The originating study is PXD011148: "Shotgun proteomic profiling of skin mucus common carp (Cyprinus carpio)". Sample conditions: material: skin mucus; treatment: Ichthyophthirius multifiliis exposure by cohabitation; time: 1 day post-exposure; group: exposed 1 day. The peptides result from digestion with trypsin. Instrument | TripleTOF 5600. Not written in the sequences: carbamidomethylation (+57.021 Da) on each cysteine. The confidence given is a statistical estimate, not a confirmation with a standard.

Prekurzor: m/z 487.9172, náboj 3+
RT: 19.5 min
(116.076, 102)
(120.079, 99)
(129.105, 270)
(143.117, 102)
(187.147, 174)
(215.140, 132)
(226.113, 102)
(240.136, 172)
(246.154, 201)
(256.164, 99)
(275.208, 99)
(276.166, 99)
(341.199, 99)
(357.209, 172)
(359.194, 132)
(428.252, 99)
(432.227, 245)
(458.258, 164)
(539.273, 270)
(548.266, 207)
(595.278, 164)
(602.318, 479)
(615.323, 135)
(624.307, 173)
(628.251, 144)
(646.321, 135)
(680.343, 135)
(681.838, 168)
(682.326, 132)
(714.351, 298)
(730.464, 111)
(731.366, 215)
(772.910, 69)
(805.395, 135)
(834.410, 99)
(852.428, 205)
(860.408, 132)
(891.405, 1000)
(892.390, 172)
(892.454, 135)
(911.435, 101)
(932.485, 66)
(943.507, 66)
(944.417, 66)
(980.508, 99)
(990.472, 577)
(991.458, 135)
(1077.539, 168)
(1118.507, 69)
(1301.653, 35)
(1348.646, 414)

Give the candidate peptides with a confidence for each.
ITEKVCELGGEAR, 0.99

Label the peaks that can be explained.
a2	187.147
b2	215.140
y2	246.154
TEK internal	359.194
y4	432.227
TEKV internal	458.258
y6	602.318
y11 2+	624.307
b6-NH3	714.351
b6	731.366
b7	860.408
y8	891.405
y9	990.472
y12	1348.646

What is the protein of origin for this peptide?
HD domain-containing protein (A0A8C1J7V8), residues 269 to 281 (not unique: other genes encoding it, 2).

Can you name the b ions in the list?
b2, b6 and b7.

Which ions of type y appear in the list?
y2, y4, y6, y8, y9, y11 and y12.